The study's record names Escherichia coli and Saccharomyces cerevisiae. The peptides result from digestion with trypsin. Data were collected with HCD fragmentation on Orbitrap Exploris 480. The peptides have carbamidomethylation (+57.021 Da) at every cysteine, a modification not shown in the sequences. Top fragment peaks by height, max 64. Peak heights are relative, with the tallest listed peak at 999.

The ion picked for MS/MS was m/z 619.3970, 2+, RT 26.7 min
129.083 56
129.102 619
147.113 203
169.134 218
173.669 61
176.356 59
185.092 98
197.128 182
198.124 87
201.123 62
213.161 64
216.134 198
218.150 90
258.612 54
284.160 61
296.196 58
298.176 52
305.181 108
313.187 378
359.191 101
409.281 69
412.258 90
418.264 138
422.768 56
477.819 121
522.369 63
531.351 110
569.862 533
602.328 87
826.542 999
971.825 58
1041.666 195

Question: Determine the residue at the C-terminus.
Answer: Lysine, i.e. K.

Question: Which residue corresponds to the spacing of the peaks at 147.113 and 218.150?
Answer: They sit 71.037 apart, and that matches alanine (A) (residue mass 71.037).

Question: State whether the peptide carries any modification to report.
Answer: Modifications to report: none.

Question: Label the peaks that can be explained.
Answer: y8+ = 826.542, y1-H2O+ = 129.102, y11++ = 569.862, internal PSK = 313.187, a2+ = 169.134, y1+ = 147.113, internal SK = 216.134, y10+ = 1041.666, b2+ = 197.128, y4+ = 418.264, y9++ = 477.819, y5+ = 531.351, y3+ = 305.181, internal PS = 185.092, b4+ = 412.258, y2+ = 218.150, internal SK-H2O = 198.124, internal PVVI = 409.281, internal VI = 213.161, y2-NH3+ = 201.123, b3+ = 284.160, internal PVV = 296.196

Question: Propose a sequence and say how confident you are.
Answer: VPSKPVVILSAK
Match confidence: very strong

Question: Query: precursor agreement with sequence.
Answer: theoretical_mz=619.3976; error=-0.9 ppm.

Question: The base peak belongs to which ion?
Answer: At m/z 826.542: y8+, corresponding to the last 8 residues (PVVILSAK), charge 1+.

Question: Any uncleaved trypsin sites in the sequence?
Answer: None.